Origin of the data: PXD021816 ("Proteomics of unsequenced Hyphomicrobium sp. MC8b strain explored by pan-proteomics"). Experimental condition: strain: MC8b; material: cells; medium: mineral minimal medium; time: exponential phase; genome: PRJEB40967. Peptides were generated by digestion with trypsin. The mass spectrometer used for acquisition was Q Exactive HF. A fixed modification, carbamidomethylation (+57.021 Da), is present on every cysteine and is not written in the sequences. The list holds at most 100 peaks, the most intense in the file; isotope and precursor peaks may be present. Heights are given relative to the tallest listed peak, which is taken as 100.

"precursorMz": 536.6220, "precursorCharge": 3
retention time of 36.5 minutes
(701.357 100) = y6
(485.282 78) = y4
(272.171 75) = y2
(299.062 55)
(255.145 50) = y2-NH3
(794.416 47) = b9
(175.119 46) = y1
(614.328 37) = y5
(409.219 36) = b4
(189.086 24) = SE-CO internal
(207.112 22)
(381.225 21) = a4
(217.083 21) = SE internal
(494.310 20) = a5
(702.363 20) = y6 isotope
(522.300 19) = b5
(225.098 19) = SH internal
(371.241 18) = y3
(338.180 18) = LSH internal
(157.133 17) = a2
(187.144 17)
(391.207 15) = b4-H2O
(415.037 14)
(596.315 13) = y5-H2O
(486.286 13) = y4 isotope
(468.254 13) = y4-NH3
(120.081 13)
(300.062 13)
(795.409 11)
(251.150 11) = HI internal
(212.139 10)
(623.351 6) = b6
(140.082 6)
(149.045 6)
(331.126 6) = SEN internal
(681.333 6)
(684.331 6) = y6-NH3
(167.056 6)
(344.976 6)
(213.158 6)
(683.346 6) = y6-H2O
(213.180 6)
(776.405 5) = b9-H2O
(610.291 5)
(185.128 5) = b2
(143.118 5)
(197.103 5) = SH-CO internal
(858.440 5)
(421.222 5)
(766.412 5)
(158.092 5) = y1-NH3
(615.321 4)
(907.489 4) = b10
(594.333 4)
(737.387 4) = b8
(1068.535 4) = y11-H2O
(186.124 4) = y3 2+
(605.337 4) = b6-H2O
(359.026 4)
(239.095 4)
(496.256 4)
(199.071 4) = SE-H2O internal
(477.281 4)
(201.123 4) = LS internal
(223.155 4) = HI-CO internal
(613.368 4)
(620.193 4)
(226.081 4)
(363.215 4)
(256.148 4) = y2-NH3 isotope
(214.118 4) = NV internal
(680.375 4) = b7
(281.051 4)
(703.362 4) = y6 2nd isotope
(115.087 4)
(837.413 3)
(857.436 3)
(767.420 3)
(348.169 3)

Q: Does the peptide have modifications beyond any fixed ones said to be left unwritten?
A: None to report.

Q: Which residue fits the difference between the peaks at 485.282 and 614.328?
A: Peak-to-peak difference 129.046; matches glutamate (E), residue mass 129.043.

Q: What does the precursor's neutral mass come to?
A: Taking the proton mass 1.00728 off the m/z and then multiplying by 3 gives 1606.844 Da.

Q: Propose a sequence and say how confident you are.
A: ALSHITGGGLSENVPR, 0.99

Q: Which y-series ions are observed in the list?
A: y1, y2, y3, y4, y5 and y6.